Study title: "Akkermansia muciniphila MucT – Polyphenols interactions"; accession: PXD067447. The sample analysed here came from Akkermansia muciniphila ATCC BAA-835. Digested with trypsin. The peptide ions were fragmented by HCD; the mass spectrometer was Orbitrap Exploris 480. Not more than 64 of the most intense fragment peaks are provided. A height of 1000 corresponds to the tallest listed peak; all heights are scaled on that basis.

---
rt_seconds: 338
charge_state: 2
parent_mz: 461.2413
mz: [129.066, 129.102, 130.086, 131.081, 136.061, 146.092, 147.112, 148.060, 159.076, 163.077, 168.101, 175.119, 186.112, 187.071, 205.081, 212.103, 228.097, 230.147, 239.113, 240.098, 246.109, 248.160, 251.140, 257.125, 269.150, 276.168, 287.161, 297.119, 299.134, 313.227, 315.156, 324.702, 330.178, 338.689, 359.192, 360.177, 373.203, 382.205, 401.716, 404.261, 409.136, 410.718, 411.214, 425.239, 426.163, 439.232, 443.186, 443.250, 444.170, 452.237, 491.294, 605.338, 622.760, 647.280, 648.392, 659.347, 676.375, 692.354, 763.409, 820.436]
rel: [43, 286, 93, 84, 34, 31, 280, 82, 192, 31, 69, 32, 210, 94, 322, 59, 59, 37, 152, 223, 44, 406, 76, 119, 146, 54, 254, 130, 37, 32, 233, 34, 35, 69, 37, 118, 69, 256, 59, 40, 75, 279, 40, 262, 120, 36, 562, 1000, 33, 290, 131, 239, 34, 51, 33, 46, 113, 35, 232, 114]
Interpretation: TGSANSKTR, 99%
Modified residues: none | Chemical formula: C35H64N14O15 | Calculated mass: 920.4676 Da | Precursor error: +0.5 ppm | Bonds covered: 8 of 8 | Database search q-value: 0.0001 | Neutral mass: 920.468 Da | Residues whose order the peaks leave open: none
Peak identities: 452.24: precursor-H2O 2+, 410.72: y8 2+, 382.21: y7 2+, 605.34: y5, 763.41: y7, 159.08: b2, 491.29: y4, 820.44: y8, 676.38: y6, 131.08: a2, 373.20: y7-H2O 2+, 338.69: y6 2+, 228.10: b3-H2O, 401.72: y8-H2O 2+, 276.17: y2, 659.35: y6-NH3, 246.11: b3, 404.26: y3, 299.13: b4-H2O, 330.18: y6-NH3 2+, 175.12: y1